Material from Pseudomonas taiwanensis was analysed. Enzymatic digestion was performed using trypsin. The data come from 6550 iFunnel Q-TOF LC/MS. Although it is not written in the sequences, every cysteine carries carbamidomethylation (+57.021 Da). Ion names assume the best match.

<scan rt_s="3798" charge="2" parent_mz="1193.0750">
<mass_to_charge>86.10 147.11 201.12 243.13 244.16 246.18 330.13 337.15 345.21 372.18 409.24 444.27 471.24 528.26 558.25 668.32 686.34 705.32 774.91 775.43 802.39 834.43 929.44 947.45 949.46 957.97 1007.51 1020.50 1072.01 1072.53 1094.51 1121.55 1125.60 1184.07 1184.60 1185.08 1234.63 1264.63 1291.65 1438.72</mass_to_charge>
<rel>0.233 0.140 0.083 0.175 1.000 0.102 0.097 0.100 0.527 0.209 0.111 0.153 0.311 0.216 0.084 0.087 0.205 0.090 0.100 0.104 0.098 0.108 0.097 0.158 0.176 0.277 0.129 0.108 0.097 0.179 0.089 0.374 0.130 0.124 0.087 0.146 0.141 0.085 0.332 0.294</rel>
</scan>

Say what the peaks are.
* 244.16 = y2
* 345.21 = y3
* 1121.55 = y10
* 1291.65 = y12
* 471.24 = b4
* 1438.72 = y13
* 957.97 = y18++
* 86.10 = Imm-L/I
* 528.26 = b5
* 372.18 = b3
* 686.34 = b7
* 949.46 = y8
* 243.13 = b2
* 947.45 = b9
* 1234.63 = y11
* 147.11 = y1
* 1007.51 = y19++
* 1184.07 = precursor-H2O++
* 834.43 = y7
* 1020.50 = y9
* 929.44 = y17++
* 1072.01 = y20++
* 1094.51 = b10
* 668.32 = b7-H2O
* 1264.63 = b12
* 201.12 = VT internal

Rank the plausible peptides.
{"IEEVGSANFFGITADNEFVTPK": 0.99}

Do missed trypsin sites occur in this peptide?
Zero missed sites.

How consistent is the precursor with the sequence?
Calculation gives m/z 1193.0841, hence an error of -7.6 ppm.

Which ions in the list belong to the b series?
b2, b3, b4, b5, b7, b9, b10 and b12.